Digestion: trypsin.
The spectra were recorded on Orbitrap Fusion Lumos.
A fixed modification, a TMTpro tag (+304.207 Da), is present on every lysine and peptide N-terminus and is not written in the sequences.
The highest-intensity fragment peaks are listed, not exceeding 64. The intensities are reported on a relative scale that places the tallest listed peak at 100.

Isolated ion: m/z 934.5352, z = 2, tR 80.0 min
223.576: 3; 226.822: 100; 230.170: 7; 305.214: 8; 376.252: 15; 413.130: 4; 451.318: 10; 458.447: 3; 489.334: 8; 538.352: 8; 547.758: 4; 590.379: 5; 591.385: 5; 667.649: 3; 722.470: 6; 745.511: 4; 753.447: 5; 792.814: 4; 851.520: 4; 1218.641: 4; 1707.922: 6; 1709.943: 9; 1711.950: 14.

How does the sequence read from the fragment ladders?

Precursor at m/z 934.5352 and 2+, hence neutral mass 1867.056 Da.

y series, C-terminal end first, starting from the mass of water plus a proton (19.018):
y1 451.318: +432.300 = K(+304.21)
y2 538.352: +87.034 = S
y4 722.470: +184.118 = a gap, perhaps A + L/I
y5 851.520: +129.050 = E
From the last y ion to the whole peptide (MH+): 1016.54 = residues not identified by this step

b series, N-terminal end first, starting from the mass of a proton (1.007):
b1 376.252: +375.245 = A with the terminal +304.21
b2 489.334: +113.082 = L/I
b3 590.379: +101.045 = T
b4 753.447: +163.068 = Y

b 753.447 plus y 851.520 differs from the neutral mass plus two protons by 264.10 = a gap, perhaps T + Y

Putting the steps together: ALTY[264.10 Da]E[184.118 Da]SK. This is not a full sequence. I and L are not distinguished.

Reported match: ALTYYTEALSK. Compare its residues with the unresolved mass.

YT accounts for the 264.10 gap (calc. 264.111).
AL accounts for the 184.118 gap (calc. 184.121).
Its calculated mass is 1867.059 Da, and the precursor gives 1867.056.

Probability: 99%
Fragment assignments: 305.214 (whole tag) | 376.252 (b1) | 451.318 (y1) | 489.334 (b2) | 538.352 (y2) | 590.379 (b3) | 722.470 (y4) | 753.447 (b4) | 851.520 (y5)